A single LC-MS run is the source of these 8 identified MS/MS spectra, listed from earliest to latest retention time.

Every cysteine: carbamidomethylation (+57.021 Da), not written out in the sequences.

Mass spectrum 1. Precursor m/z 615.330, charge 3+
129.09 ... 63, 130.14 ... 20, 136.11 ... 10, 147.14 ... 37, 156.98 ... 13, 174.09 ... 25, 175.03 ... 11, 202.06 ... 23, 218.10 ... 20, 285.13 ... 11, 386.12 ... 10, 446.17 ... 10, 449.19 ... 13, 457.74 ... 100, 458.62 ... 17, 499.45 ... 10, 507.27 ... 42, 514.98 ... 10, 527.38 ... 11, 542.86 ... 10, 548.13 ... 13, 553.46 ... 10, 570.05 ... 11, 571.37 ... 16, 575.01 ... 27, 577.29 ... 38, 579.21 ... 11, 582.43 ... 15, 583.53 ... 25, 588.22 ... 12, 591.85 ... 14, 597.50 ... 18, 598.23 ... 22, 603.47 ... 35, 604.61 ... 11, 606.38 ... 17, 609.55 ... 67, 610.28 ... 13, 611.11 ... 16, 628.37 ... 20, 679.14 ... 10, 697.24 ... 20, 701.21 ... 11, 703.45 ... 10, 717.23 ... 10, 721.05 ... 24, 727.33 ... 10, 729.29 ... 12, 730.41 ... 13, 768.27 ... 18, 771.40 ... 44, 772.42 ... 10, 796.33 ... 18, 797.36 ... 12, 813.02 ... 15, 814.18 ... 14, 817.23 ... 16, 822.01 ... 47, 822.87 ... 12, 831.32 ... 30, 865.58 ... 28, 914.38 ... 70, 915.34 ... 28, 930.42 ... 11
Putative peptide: NSTTGKLEVPNKEEVAK
Reliability: 99%
Fragment assignments:
- y1, 147.14
- y2, 218.10
- y4, 446.17
- y6, 703.45
- y7, 817.23
- y8, 914.38
- y8²⁺, 457.74
- y9²⁺, 507.27
- y11²⁺, 628.37
- y13²⁺, 721.05
- y14²⁺, 771.40
- y15²⁺, 822.01
- y16²⁺, 865.58
- y16³⁺, 577.29
- b2, 202.06
- b8, 831.32
- b9, 930.42
- y1-H2O, 129.09
- b4-H2O, 386.12
- a2, 174.09
- parent-H2O³⁺, 609.55
- y8 isotope, 915.34

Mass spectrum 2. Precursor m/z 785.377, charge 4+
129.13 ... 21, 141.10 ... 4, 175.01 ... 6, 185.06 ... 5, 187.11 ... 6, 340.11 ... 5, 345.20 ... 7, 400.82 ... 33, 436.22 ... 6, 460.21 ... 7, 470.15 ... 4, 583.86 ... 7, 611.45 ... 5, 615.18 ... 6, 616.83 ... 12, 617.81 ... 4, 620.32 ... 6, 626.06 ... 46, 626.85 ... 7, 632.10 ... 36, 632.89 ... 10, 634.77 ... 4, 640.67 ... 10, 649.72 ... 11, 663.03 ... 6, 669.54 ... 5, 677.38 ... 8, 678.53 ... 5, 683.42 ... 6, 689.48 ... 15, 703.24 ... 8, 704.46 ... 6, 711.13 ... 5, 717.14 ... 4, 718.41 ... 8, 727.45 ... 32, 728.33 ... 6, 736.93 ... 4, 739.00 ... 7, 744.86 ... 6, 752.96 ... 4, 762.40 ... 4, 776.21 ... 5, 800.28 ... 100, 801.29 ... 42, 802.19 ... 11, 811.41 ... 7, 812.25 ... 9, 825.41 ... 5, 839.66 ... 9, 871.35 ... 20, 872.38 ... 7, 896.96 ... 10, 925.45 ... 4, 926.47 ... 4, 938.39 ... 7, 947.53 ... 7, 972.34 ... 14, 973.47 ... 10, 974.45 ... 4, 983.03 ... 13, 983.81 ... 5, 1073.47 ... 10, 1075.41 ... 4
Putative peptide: DVKPKEDPQETGEPAGNTATTTAPAGDDAVR
Reliability: 99%
Fragment assignments:
- y1, 175.01
- y3, 345.20
- y4, 460.21
- y7, 703.24
- y8, 800.28
- y8²⁺, 400.82
- y9, 871.35
- y9²⁺, 436.22
- y10, 972.34
- y11, 1073.47
- b7, 812.25
- b13²⁺, 727.45
- b15²⁺, 811.41
- b16²⁺, 839.66
- b17²⁺, 896.96
- b18²⁺, 947.53
- b19²⁺, 983.03
- b20³⁺, 689.48
- y6-NH3, 615.18
- y6 or b18³⁺, 632.10
- y8 isotope, 801.29
- y9 isotope, 872.38
- y10 isotope, 973.47

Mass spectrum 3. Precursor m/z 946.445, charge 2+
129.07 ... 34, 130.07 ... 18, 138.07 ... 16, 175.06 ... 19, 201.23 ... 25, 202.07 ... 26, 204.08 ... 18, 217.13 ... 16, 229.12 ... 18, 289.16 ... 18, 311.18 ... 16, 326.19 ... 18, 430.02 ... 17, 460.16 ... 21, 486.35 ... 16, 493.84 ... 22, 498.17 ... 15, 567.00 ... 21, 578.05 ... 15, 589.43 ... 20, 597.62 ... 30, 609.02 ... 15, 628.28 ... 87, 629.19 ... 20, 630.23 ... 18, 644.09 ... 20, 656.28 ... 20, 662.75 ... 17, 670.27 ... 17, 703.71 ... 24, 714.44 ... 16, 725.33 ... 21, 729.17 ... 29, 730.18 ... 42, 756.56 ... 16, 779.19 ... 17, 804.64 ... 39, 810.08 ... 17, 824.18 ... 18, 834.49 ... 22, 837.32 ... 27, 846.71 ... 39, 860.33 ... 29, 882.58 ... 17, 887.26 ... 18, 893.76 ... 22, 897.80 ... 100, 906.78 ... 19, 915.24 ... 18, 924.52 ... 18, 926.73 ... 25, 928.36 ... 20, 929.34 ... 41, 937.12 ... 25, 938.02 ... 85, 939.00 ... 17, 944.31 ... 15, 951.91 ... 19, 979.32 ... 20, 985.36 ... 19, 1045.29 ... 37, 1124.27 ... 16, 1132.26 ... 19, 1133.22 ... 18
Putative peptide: SINSDDKSNAMTPLENR
Reliability: 98%
Fragment assignments:
- y1, 175.06
- y2, 289.16
- y5, 628.28
- y6, 729.17
- y7, 860.33
- y9, 1045.29
- y10, 1132.26
- y15²⁺, 846.71
- b2, 201.23
- b9-NH3, 944.31
- y5 isotope, 629.19

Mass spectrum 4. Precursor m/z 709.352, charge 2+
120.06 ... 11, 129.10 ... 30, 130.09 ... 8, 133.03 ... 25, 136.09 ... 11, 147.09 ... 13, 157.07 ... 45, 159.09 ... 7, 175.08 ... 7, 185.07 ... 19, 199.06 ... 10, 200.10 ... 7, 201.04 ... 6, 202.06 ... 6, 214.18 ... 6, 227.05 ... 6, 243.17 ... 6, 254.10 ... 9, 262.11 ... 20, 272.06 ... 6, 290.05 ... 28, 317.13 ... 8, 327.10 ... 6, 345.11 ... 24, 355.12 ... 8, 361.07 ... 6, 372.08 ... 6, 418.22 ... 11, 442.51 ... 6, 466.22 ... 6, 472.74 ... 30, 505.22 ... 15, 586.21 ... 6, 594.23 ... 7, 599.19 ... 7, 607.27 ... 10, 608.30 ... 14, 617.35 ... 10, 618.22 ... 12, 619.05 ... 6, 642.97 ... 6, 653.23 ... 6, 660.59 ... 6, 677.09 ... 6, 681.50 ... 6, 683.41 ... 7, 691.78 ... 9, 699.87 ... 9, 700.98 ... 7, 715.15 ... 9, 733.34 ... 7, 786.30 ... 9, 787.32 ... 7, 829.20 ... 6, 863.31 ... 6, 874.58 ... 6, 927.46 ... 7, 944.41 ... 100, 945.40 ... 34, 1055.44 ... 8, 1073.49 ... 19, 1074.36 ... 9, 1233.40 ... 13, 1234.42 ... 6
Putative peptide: AICEPNDLSTGLK
Reliability: 99%
Fragment assignments:
- y1, 147.09
- y4, 418.22
- y5, 505.22
- y6, 618.22
- y7, 733.34
- y9, 944.41
- y9²⁺, 472.74
- y10, 1073.49
- y11, 1233.40
- y11²⁺, 617.35
- b2, 185.07
- b3, 345.11
- y1-H2O, 129.10
- y2-NH3, 243.17
- y9-NH3, 927.46
- y10-H2O, 1055.44
- y11-H2O²⁺, 608.30
- b3-H2O, 327.10
- a2, 157.07
- y3 or a3, 317.13
- y6 isotope, 619.05
- y9 isotope, 945.40
- y10 isotope, 1074.36
- y11 isotope, 1234.42

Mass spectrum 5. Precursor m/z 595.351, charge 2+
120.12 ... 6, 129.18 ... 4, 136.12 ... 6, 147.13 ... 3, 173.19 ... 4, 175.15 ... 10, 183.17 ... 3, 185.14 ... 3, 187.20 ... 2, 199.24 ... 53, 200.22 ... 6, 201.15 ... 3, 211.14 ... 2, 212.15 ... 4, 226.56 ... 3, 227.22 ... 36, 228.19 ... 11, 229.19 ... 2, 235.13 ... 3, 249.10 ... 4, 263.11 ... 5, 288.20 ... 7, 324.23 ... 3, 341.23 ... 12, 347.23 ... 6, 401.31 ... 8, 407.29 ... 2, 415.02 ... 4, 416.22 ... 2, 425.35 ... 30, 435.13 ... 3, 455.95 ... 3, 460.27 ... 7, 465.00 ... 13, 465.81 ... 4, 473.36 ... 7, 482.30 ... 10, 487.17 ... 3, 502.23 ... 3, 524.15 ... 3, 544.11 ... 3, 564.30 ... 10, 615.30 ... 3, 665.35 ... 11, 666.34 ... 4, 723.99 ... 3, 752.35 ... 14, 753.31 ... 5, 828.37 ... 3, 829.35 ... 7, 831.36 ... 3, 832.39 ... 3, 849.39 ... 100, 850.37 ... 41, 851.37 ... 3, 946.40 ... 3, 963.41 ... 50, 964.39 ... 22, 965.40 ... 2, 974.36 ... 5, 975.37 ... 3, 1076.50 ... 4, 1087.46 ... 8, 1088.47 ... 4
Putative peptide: LLNPSTYLIR
Reliability: 99%
Fragment assignments:
- y1, 175.15
- y2, 288.20
- y3, 401.31
- y4, 564.30
- y5, 665.35
- y6, 752.35
- y7, 849.39
- y7²⁺, 425.35
- y8, 963.41
- y8²⁺, 482.30
- y9, 1076.50
- b2, 227.22
- b3, 341.23
- y7-H2O, 831.36
- y7-NH3, 832.39
- y8-NH3, 946.40
- a2, 199.24
- immonium Y, 136.12
- y5 isotope, 666.34
- y6 isotope, 753.31
- y7 isotope, 850.37
- y8 isotope, 964.39

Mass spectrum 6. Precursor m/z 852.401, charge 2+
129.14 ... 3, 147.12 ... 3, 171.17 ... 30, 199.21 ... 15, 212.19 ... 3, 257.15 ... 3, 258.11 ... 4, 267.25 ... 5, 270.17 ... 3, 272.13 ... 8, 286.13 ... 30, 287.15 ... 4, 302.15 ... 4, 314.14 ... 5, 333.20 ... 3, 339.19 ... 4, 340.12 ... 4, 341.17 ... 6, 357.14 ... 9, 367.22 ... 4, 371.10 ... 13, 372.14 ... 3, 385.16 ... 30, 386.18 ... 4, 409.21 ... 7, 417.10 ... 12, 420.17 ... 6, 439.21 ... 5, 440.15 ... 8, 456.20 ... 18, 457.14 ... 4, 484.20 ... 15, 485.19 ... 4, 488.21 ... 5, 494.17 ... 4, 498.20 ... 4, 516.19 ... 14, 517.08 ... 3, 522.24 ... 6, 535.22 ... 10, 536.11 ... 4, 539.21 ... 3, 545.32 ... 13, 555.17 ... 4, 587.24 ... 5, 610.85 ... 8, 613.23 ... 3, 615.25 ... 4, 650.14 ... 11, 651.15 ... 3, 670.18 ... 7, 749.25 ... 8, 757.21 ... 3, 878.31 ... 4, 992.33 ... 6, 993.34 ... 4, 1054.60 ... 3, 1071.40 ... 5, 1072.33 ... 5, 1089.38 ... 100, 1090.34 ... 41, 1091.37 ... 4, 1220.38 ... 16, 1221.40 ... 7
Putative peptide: VVDGLMPNEVDDSWK
Reliability: 99%
Fragment assignments:
- y1, 147.12
- y2, 333.20
- y3, 420.17
- y4, 535.22
- y5, 650.14
- y6, 749.25
- y7, 878.31
- y8, 992.33
- y9, 1089.38
- y9²⁺, 545.32
- y10, 1220.38
- y10²⁺, 610.85
- b2, 199.21
- b3, 314.14
- b4, 371.10
- b5, 484.20
- b6, 615.25
- y9-H2O, 1071.40
- a2, 171.17
- a3, 286.13
- a5, 456.20
- a6, 587.24
- b4 isotope, 372.14
- b5 isotope, 485.19
- y4 isotope, 536.11
- y5 isotope, 651.15
- y8 isotope, 993.34
- y9 isotope, 1090.34
- y10 isotope, 1221.40

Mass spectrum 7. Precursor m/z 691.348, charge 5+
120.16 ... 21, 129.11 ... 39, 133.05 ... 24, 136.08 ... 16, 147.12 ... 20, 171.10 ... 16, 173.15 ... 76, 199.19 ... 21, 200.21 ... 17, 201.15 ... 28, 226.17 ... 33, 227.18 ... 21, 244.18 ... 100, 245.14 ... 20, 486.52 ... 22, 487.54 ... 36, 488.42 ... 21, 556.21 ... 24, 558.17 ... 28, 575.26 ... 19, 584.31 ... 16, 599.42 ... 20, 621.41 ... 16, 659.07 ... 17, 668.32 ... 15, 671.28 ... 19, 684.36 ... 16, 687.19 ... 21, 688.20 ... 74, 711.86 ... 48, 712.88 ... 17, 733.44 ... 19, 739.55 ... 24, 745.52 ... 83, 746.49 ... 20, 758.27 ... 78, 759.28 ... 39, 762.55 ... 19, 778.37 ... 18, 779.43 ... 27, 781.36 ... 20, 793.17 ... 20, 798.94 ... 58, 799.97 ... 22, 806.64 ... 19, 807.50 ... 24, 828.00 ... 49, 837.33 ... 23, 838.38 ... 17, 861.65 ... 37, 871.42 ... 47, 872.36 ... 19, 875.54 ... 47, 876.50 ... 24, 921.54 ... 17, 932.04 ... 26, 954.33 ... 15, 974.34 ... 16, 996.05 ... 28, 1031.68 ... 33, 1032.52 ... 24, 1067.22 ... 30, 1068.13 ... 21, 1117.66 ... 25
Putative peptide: SLNKDEALTSCTAAQLHFILQHHFDVTMPK
Reliability: 99%
Fragment assignments:
- y1, 147.12
- y2, 244.18
- y5, 575.26
- y7, 837.33
- y8, 974.34
- y9²⁺, 556.21
- y14²⁺, 875.54
- y15²⁺, 932.04
- y16²⁺, 996.05
- y17²⁺, 1031.68
- y18²⁺, 1067.22
- y18³⁺, 711.86
- y19²⁺, 1117.66
- y19³⁺, 745.52
- y20³⁺, 798.94
- y21³⁺, 828.00
- y22³⁺, 861.65
- b2, 201.15
- b5, 558.17
- b6, 687.19
- b7, 758.27
- b8, 871.42
- y1-H2O, 129.11
- y2-H2O, 226.17
- a2, 173.15
- immonium F, 120.16
- b7 isotope, 759.28
- b8 isotope, 872.36

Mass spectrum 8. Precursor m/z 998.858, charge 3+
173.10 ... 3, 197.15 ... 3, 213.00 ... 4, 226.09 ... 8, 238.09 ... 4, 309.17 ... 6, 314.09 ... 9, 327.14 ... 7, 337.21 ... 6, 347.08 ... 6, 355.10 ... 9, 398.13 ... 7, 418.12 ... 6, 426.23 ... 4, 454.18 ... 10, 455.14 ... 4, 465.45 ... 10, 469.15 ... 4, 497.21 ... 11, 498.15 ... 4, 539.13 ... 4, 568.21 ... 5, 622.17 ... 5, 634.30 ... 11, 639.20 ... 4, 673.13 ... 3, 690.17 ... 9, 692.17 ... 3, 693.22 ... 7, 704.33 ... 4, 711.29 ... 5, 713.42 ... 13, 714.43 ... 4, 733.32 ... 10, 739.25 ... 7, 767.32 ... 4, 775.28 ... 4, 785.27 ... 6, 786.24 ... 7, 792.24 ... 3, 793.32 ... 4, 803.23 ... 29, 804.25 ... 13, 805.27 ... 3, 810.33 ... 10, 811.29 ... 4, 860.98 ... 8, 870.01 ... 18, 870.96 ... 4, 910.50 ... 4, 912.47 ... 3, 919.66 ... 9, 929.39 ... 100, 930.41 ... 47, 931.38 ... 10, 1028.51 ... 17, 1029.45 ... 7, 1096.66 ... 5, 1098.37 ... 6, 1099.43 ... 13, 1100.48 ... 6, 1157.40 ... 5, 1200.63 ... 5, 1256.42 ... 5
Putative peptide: AM(ox)QASGQIPASVVPDTPQTAVPVVGSTITR
Reliability: 90%
Fragment assignments:
- y6, 634.30
- y7, 733.32
- y9, 929.39
- y9²⁺, 465.45
- y10, 1028.51
- y11, 1099.43
- y12, 1200.63
- y14²⁺, 713.42
- y17²⁺, 870.01
- y18²⁺, 919.66
- y22²⁺, 1096.66
- b3, 347.08
- b4, 418.12
- b7, 690.17
- b8, 803.23
- b12, 1157.40
- b13, 1256.42
- y9-NH3, 912.47
- b7-NH3, 673.13
- b8-NH3, 786.24
- a8, 775.28
- b8 isotope, 804.25
- y9 isotope, 930.41
- y10 isotope, 1029.45
- y11 isotope, 1100.48

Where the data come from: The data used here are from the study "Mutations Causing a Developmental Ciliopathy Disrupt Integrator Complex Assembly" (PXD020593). The study's record names Drosophila melanogaster and Homo sapiens. The sample: strain: S2. enzyme=trypsin. Data acquired on Orbitrap Fusion. Low-resolution MS/MS; allow 0.5 m/z on fragment masses.